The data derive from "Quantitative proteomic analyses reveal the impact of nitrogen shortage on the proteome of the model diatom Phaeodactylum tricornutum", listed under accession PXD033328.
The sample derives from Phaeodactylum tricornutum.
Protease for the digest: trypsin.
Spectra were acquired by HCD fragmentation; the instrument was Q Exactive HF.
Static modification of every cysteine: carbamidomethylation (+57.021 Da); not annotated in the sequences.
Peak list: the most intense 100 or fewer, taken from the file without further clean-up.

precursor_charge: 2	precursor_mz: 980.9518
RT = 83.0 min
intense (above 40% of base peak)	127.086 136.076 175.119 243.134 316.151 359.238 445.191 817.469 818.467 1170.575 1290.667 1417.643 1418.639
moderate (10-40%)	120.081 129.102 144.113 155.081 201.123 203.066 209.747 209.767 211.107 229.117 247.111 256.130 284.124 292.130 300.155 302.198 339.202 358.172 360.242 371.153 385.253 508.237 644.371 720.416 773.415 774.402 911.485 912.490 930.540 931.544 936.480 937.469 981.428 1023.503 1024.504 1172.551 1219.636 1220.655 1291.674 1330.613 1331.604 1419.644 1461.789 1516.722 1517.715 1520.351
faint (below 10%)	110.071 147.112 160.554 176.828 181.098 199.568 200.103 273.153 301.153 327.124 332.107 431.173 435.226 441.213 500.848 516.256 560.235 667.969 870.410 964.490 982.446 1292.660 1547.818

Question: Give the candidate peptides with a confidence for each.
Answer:
- SDIEVSCFSYEGIDAIR 0.99

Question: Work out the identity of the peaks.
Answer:
* 120.08 = immonium F
* 136.08 = immonium Y
* 175.12 = y1
* 201.12 = int DI-CO
* 203.07 = b2
* 229.12 = int DI
* 243.13 = int IE
* 300.16 = int EGI
* 316.15 = b3
* 359.24 = y3
* 360.24 = y3 13C
* 445.19 = b4
* 644.37 = y6
* 773.42 = y7
* 936.48 = y8
* 1023.50 = y9
* 1024.50 = y9 13C
* 1170.58 = y10
* 1330.61 = y11
* 1417.64 = y12
* 1418.64 = y12 13C
* 1419.64 = y12 13C2
* 1516.72 = y13
* 1517.72 = y13 13C

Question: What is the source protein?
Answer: S1 motif domain-containing protein (PTTT1_LOCUS52902, A0A8J9X8M4), residues 205 to 221.

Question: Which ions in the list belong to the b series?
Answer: b2, b3 and b4.